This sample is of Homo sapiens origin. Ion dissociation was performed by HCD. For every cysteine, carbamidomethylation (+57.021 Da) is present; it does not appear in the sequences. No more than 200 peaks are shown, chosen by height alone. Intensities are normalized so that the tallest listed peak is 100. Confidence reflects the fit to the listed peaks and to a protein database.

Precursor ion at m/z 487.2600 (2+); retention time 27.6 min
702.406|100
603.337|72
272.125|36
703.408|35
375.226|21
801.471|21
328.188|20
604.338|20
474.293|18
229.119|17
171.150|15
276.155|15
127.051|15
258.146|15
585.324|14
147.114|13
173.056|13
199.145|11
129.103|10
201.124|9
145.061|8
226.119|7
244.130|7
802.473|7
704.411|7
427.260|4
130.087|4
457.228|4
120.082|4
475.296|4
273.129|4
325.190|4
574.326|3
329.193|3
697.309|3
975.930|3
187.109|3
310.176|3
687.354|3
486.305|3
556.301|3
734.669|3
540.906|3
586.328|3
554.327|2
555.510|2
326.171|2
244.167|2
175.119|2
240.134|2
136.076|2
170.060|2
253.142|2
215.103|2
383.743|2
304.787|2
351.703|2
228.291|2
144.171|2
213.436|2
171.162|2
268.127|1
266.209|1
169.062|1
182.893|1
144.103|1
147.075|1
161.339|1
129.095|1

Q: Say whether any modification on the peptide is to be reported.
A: No, nothing to report.

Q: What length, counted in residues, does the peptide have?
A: 9 residues long.

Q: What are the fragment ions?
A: 702.406 y6, 603.337 y5, 272.125 b3, 703.408 y6+i, 375.226 y3, 801.471 y7, 328.188 int. VVE, 604.338 y5+i, 474.293 y4, 229.119 int. VE, 171.150 int. VV-28, 276.155 y2, 258.146 y2-18, 585.324 y5-18, 147.114 y1, 173.056 b2, 199.145 int. VV, 129.103 y1-18, 201.124 int. VE-28, 145.061 a2, 244.130 a3, 802.473 y7+i, 704.411 y6+2i, 130.087 y1-17, 457.228 int. EVVE, 475.296 y4+i, 273.129 b3+i, 329.193 int. VVE+i, 187.109 int. DV-28, 310.176 int. VVE-18, 586.328 y5-18+i, 215.103 int. DV, 351.703 y6^2

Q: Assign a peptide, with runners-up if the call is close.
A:
1. GDVVEVVEK, probable, 90%

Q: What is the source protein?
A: Putative neutrophil cytosol factor 1B (NCF1B, A6NI72), residues 181 to 189 (other genes whose proteins hold it: 2).

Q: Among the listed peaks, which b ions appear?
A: b2 and b3.